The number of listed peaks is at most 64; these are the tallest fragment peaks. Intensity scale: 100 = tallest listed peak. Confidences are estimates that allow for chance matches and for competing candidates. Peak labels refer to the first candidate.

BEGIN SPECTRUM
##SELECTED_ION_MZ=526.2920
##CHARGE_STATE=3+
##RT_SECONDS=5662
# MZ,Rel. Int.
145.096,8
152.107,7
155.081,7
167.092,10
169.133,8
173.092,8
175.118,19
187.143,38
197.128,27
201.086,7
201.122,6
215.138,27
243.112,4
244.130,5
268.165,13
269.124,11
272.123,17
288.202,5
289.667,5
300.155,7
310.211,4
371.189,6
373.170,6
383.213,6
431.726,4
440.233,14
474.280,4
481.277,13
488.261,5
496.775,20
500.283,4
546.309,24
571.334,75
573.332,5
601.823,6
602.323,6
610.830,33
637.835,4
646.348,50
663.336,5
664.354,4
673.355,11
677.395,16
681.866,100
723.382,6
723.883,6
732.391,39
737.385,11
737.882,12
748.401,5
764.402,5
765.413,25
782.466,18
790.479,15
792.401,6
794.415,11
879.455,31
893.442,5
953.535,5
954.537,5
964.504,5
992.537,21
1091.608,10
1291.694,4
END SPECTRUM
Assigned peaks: 175.12 = y1, 288.20 = y2, 474.28 = y3, 571.33 = y4, 765.41 = y5, 383.21 = y5^2+, 879.46 = y6, 440.23 = y6^2+, 992.54 = y7, 496.78 = y7^2+, 1091.61 = y8, 546.31 = y8^2+, 610.83 = y9^2+, 1291.69 = y10, 646.35 = y10^2+, 681.87 = y11^2+, 732.39 = y12^2+, 215.14 = b2, 488.26 = y7-17^2+, 601.82 = y9-18^2+, 602.32 = y9-17^2+, 637.84 = y10-17^2+, 673.36 = y11-17^2+, 723.38 = y12-18^2+, 723.88 = y12-17^2+, 197.13 = b2-18, 268.17 = b3-18, 187.14 = a2, 145.10 = TA-28 internal, 155.08 = TA-18 internal, 173.09 = TA internal, 201.09 = AE internal, 244.13 = TAA internal, 272.12 = AAE internal, 300.16 = AEV internal, 371.19 = AAEV internal, 373.17 = TAAE internal
Call: LTAAEVLNH[+57.0215]PWIR, probability 90%
Modified residues: carbamidomethylation on H9 | Molecular formula: C72H113N21O19 | Explained intensity: 77% | Measured neutral mass: 1575.854 Da

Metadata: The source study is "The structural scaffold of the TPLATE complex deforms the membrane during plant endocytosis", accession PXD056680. The sample was sourced from Arabidopsis thaliana. Proteins were digested with trypsin.